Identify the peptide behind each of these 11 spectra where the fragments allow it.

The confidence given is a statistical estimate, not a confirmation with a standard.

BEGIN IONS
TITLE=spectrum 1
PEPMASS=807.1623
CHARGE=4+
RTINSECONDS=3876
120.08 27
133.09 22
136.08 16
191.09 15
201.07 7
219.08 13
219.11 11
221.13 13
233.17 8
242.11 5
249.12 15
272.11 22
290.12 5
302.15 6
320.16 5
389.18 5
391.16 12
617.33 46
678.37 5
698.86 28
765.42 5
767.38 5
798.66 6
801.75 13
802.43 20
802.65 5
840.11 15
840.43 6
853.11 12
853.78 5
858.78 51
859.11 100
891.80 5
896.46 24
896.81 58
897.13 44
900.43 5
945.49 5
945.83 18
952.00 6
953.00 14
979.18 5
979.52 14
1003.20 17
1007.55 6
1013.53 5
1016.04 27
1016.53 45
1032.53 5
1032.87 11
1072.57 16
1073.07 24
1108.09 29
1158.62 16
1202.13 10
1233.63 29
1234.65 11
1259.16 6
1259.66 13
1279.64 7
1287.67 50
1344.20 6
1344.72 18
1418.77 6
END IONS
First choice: MSATFIGNSTAIQELFKRISEQFTAMFR selected as M+1, 0.90
Bond coverage: 13 of 27
Peak annotations: 859.11 is y22+++ 13C, 858.78 is y22+++, 1287.67 is y22++, 1016.53 is y16++ 13C, 1108.09 is y18++, 120.08 is imm F, 1016.04 is y16++, 1073.07 is y17++ 13C, 896.46 is y23+++, 272.11 is b3-H2O, 945.83 is y24+++ 13C, 1072.57 is y17++, 1158.62 is y19++, 191.09 is a2, 979.52 is y25+++ 13C, 1259.66 is y21++ 13C, 219.08 is b2, 801.75 is y20+++, 391.16 is b4, 1202.13 is y20++, 201.07 is b2-H2O, 1259.16 is y21++, 302.15 is internal ATF-H2O, 1344.20 is y23++, 952.00 is y15++, 979.18 is y25+++, 290.12 is b3, 900.43 is y7, 802.65 is parent-NH3++++, 320.16 is internal ATF, 945.49 is y24+++

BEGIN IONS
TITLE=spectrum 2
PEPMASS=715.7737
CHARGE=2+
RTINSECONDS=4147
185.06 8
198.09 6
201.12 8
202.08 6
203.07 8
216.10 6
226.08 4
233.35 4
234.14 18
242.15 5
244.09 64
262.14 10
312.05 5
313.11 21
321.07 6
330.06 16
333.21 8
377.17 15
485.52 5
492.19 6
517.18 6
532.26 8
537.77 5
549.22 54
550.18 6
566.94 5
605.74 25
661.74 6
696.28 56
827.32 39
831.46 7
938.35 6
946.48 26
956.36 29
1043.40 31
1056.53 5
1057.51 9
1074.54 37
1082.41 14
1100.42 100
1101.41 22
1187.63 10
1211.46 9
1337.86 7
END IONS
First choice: N(deam)SQGSEMFGDDDK, 0.90; else NSQ(deam)GSEMFGDDDK, 0.10
These differ only in where the modification sits.
Mass error: +1.7 ppm
Bond coverage: 10 of 12
Peak annotations, taking the likeliest candidate: 1100.42 is y10, 696.28 is y6, 549.22 is y5, 827.32 is y7, 1043.40 is y9, 956.36 is y8, 605.74 is y11-H2O++, 313.11 is b3-H2O, 377.17 is y3, 1082.41 is y10-H2O, 262.14 is y2, 185.06 is b2-H2O, 203.07 is b2, 198.09 is internal SQ-H2O, 492.19 is y4, 216.10 is internal SQ, 938.35 is y8-H2O

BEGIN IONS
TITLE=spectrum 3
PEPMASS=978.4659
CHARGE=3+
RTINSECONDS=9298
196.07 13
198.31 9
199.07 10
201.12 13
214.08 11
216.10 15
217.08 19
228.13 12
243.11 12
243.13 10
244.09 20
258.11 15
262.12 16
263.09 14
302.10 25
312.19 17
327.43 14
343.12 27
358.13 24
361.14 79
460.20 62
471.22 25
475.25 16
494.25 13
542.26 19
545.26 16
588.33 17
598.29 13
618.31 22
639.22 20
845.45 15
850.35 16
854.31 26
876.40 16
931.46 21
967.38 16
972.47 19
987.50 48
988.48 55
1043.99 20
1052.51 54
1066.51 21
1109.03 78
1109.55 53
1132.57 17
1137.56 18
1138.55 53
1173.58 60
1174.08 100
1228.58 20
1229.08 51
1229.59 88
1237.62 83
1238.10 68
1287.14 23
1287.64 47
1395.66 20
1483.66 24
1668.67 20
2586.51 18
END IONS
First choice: (carb)-TSEVQELQNDLDRETSSLQELEAQK, 0.90
Mass error: -4.7 ppm
Bond coverage: 11 of 24
Peak annotations: 1174.08 is y20++ 13C, 1237.62 is y21++, 361.14 is b3, 1109.03 is b19++, 460.20 is b4, 1173.58 is y20++, 988.48 is y17++, 1052.51 is y18++, 1229.08 is y21-NH3++, 1287.64 is y22++ 13C, 343.12 is b3-H2O, 471.22 is internal LQND, 358.13 is internal QND, 1287.14 is y22++, 931.46 is y16++, 1043.99 is y18-NH3++, 1228.58 is y21-H2O++, 217.08 is internal SE, 972.47 is parent-H2O+++, 588.33 is y5, 1132.57 is y10, 475.25 is y4, 258.11 is internal QE, 845.45 is y7, 201.12 is internal SL, 243.11 is internal QN, 228.13 is internal VQ, 214.08 is b2-H2O, 199.07 is internal SE-H2O

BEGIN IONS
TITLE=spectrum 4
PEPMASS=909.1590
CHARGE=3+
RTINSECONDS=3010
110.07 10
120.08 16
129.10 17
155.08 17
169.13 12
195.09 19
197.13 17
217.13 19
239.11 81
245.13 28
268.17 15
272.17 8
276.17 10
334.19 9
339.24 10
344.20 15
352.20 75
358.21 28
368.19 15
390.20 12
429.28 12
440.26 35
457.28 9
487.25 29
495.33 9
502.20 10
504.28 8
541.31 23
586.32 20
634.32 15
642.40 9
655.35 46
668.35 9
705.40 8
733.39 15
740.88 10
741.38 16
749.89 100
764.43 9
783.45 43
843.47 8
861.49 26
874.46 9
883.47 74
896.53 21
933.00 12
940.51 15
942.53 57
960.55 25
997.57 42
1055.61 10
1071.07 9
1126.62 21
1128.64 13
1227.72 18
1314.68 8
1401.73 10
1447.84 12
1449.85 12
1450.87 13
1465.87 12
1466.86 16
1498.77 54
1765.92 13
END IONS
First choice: VPFLEFKVPGIPSGMETLKNTPAPR, 0.99
Mass error: -4.4 ppm
Bond coverage: 18 of 24
Peak annotations: 749.89 is y14++, 883.47 is y17++, 942.53 is b8-H2O, 1498.77 is y14, 655.35 is y6, 783.45 is y7, 997.57 is y9, 440.26 is y4, 487.25 is internal PFLE, 245.13 is internal PF, 358.21 is internal PFL, 861.49 is b7, 960.55 is b8, 541.31 is y5, 1126.62 is y10, 896.53 is y8, 586.32 is b5, 217.13 is internal PF-CO, 1227.72 is b11, 197.13 is b2, 155.08 is internal PG, 741.38 is y14-NH3++, 120.08 is imm F, 268.17 is internal PGI, 634.32 is internal PFLEF, 733.39 is b6, 344.20 is b3, 1765.92 is y17, 933.00 is y18++, 390.20 is internal FLE, 169.13 is a2, 429.28 is a4, 740.88 is y14-H2O++, 276.17 is internal FK, 502.20 is internal PSGME, 1401.73 is y13, 457.28 is b4, 874.46 is y17-H2O++, 843.47 is b7-H2O, 272.17 is y2, 504.28 is internal EFKV, 705.40 is a6, 1314.68 is y12

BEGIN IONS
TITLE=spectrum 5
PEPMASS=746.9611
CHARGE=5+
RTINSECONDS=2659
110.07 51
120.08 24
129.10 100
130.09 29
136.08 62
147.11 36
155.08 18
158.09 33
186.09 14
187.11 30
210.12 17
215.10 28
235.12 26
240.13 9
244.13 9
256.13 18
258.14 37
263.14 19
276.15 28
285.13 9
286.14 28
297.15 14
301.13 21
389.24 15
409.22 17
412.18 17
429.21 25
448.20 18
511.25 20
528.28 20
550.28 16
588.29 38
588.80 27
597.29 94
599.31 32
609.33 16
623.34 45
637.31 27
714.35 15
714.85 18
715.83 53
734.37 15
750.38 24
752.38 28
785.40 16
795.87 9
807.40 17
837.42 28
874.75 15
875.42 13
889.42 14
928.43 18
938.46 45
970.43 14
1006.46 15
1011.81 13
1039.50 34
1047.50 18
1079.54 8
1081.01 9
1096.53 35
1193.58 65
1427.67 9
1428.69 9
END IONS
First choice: NAKDVAVSYYHFYHM(ox)AKVYPHPGTWESFLEK, 0.99
Mass error: -0.6 ppm
Bond coverage: 17 of 30
Peak annotations: 129.10 is y1-H2O, 597.29 is y10++, 1193.58 is y10, 136.08 is imm Y, 110.07 is imm H, 938.46 is y7, 623.34 is y5, 588.29 is y10-H2O++, 258.14 is y2-H2O, 147.11 is y1, 1096.53 is y9, 1039.50 is y8, 158.09 is a2, 599.31 is b6, 187.11 is internal VS, 130.09 is y1-NH3, 286.14 is internal DVA, 276.15 is y2, 215.10 is internal DV, 752.38 is y6, 235.12 is internal PH, 429.21 is b4, 120.08 is imm F, 301.13 is internal YH, 511.25 is b5-NH3, 528.28 is b5, 263.14 is internal VY, 448.20 is internal YHF, 714.85 is y12++ 13C, 155.08 is internal PG, 256.13 is b5-NH3++, 928.43 is y22+++, 412.18 is b4-NH3, 389.24 is y3, 734.37 is y6-H2O, 714.35 is y12++, 186.09 is b2, 297.15 is b3-NH3, 1011.81 is y24+++, 285.13 is internal HF, 244.13 is internal KD, 795.87 is y13++

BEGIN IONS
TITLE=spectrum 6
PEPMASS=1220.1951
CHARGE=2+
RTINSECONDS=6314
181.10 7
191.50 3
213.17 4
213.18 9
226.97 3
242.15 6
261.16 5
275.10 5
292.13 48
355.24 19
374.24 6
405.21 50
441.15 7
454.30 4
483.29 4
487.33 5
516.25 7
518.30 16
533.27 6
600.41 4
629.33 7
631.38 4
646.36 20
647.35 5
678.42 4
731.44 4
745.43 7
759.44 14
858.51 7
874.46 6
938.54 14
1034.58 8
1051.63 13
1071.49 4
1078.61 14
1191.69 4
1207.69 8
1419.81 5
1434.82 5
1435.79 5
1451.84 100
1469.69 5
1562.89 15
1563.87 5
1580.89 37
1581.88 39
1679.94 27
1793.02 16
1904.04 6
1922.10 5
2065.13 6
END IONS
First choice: YQLLQLVEPFGVISNHLILNK selected as M+1, 0.90
Bond coverage: 14 of 20
Peak annotations: 1451.84 is y13, 405.21 is b3, 292.13 is b2, 1581.88 is y14 13C, 1580.89 is y14, 1679.94 is y15, 646.36 is b5, 355.24 is internal QLL, 1793.02 is y16, 518.30 is b4, 1562.89 is y14-H2O, 759.44 is b6, 938.54 is y8, 1051.63 is y9, 1207.69 is y11, 629.33 is b5-NH3, 858.51 is b7, 2065.13 is b18, 374.24 is y3, 242.15 is internal QL, 1904.04 is y17-NH3, 275.10 is b2-NH3, 1434.82 is y13-NH3, 1563.87 is y14-NH3, 487.33 is y4, 261.16 is y2, 731.44 is a6, 483.29 is internal QLLQ, 600.41 is y5, 454.30 is internal LQLV

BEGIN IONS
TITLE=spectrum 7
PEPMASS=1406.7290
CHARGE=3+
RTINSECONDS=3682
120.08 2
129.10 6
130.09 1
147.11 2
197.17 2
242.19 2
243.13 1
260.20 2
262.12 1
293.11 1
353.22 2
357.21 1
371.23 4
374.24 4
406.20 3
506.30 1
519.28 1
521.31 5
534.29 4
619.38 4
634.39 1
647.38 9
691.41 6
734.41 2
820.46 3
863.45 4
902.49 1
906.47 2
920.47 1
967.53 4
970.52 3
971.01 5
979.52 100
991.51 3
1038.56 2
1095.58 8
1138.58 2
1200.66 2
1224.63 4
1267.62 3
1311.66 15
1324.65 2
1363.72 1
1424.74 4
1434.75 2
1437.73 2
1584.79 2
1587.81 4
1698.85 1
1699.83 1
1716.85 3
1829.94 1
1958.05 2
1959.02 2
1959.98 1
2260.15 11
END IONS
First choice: (ac)-IQKLLQDFFNGKELNKSINPDEAVAYGAAVQAAILSGDK, 0.60; else none of these, 0.40
Peak annotations: 2260.15 is y23, 129.10 is y1-H2O, 406.20 is y4, 1200.66 is y13, 1434.75 is y15, 1959.02 is y37-H2O++, 147.11 is y1, 120.08 is imm F, 519.28 is y5, 1363.72 is y14, 902.49 is y9, 130.09 is y1-NH3

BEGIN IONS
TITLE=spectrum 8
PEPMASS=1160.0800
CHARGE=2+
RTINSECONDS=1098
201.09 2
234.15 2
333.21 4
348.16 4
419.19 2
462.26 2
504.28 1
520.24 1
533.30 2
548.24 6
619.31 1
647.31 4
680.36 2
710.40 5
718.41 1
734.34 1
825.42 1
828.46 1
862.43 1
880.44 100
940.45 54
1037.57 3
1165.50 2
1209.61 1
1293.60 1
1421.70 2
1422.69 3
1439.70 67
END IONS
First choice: (ac)-NYYKLRTEGDGVYTLNDKK, 0.90
Mass error: -3.8 ppm
Bond coverage: 5 of 18
Peak annotations: 1439.70 is y13, 1037.57 is y9, 1422.69 is y13-NH3, 718.41 is y6, 504.28 is y4, 1209.61 is y11

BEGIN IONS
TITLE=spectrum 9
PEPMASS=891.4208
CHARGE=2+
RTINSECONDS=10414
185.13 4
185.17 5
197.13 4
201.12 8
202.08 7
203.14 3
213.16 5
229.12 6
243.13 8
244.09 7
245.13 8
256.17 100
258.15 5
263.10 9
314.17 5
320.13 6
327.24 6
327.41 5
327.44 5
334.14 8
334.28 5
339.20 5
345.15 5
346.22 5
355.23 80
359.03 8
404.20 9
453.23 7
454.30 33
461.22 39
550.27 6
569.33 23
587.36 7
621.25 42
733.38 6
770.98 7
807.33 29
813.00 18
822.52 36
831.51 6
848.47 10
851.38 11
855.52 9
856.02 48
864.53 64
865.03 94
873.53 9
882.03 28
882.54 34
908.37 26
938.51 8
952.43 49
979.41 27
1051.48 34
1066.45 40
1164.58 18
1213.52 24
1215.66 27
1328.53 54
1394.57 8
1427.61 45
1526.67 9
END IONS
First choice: (carb)-LVVVDFSATWC(cam)GPC(cam)K, 0.99
Mass error: -0.3 ppm
Bond coverage: 11 of 14
Peak annotations: 256.17 is b2, 355.23 is b3, 1328.53 is y11, 1427.61 is y12, 621.25 is y5, 1066.45 is y9, 461.22 is y4, 454.30 is b4, 807.33 is y6, 979.41 is y8, 908.37 is y7, 1213.52 is y10, 569.33 is b5, 404.20 is y3, 1526.67 is y13, 263.10 is internal DF, 327.24 is a3, 314.17 is internal VVD

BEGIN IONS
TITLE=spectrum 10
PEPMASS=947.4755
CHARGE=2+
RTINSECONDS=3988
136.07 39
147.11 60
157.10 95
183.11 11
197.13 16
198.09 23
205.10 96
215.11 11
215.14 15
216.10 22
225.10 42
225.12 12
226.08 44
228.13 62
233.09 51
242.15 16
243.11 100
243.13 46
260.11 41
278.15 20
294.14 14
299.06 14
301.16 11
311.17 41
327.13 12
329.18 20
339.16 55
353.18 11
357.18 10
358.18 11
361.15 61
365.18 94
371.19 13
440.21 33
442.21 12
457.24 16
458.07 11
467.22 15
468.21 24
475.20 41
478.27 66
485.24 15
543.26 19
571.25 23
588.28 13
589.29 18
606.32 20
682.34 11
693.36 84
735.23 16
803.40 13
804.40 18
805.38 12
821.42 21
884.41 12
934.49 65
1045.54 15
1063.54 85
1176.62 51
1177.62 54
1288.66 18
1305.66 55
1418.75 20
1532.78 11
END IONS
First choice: TMQNLEIELQSQLSMK selected as M+1, 0.90
Bond coverage: 14 of 15
Peak annotations: 243.11 is internal QN, 205.10 is a2, 365.18 is y3, 1063.54 is y9, 693.36 is y6, 478.27 is y4, 934.49 is y8, 228.13 is internal NL, 361.15 is b3, 147.11 is y1, 1305.66 is y11, 1177.62 is y10 13C, 233.09 is b2, 1176.62 is y10, 243.13 is internal LE, 311.17 is internal LQS-H2O, 475.20 is b4, 260.11 is internal MQ, 571.25 is b5-NH3, 198.09 is internal QS-H2O, 216.10 is internal QS, 821.42 is y7, 329.18 is internal LQS, 278.15 is y2, 606.32 is y5, 1418.75 is y12, 804.40 is y7-NH3, 589.29 is y5-NH3, 457.24 is internal LQSQ, 242.15 is internal LQ, 215.14 is internal LE-CO, 1045.54 is y9-H2O, 371.19 is internal ELQ, 588.28 is b5, 803.40 is y7-H2O, 225.12 is internal LE-H2O, 353.18 is internal ELQ-H2O, 1532.78 is y13, 215.11 is internal QN-CO

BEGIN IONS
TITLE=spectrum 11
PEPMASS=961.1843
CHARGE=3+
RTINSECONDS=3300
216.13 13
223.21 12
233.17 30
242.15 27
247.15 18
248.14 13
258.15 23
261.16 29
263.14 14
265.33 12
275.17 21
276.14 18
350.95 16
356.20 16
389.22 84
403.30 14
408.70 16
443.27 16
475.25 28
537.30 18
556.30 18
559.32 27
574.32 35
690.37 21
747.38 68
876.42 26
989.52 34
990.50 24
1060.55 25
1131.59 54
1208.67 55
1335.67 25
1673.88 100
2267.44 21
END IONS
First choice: FLQFVTGTSKVPLQGFAALEGMNGIQK, 0.90
Mass error: +3.6 ppm
Bond coverage: 12 of 26
Peak annotations: 1673.88 is y16, 389.22 is b3, 747.38 is y7, 1208.67 is b11, 1131.59 is y11, 989.52 is y9, 233.17 is a2, 261.16 is b2, 242.15 is internal LQ, 559.32 is y5, 876.42 is y8, 1335.67 is y13, 1060.55 is y10, 258.15 is y2-NH3, 275.17 is y2, 690.37 is y6, 276.14 is internal QF, 247.15 is internal FV, 248.14 is internal QF-CO, 216.13 is internal SK

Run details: The biological source of the sample is Homo sapiens. The enzyme used for digestion was trypsin. The fragments were produced by HCD.